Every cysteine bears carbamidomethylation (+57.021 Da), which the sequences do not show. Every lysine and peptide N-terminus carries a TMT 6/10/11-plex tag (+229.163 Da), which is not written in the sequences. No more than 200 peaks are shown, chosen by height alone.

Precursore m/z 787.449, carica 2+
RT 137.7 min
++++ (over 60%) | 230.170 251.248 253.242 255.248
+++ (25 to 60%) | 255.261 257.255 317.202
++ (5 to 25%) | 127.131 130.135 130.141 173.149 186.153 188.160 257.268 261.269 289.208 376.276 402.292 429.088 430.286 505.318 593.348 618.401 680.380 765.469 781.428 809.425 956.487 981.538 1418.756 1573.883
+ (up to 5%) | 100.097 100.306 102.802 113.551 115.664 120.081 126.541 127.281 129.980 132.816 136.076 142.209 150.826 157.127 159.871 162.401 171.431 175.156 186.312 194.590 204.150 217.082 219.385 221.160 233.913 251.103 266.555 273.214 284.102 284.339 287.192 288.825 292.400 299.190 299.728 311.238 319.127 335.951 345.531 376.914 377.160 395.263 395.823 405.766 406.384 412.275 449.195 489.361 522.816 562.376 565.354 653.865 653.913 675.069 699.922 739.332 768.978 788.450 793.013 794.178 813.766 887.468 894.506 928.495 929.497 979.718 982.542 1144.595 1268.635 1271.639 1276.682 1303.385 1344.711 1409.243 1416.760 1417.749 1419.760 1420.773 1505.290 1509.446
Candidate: SIYSEFLEK
ID confidence: 0.99
Lower-ranked matches: none
Modified residues: only the fixed ones
Molecular formula: C68[13C]8H118N12[15N]2O21
Monoisotopic mass: 1572.8805 Da
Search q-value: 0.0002
Source protein: Aldehyde dehydrogenase 8 family, member A1 (A0A3Q2C7C0)
Residues: 277-285
Observed mass: 1572.883 Da
Order not shown by the fragments: none
Annotated peaks: 120.081 immonium F, 127.131 reporter ion, 130.135 reporter ion, 130.141 reporter ion, 136.076 immonium Y, 230.170 cleaved tag, 289.208 a1, 317.202 b1, 376.276 y1, 402.292 a2, 412.275 b2-H2O, 430.286 b2, 505.318 y2, 565.354 a3, 593.348 b3, 618.401 y3, 680.380 b4, 765.469 y4, 781.428 a5, 809.425 b5, 894.506 y5, 928.495 a6, 929.497 a6 isotope, 956.487 b6, 981.538 y6, 982.542 y6 isotope, 1144.595 y7, 1573.883 p

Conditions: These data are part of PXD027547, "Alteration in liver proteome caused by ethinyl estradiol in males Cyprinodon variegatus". Sampled organism(s): Cyprinodon variegatus. Cleaved with trypsin. Acquired on LTQ Orbitrap Elite.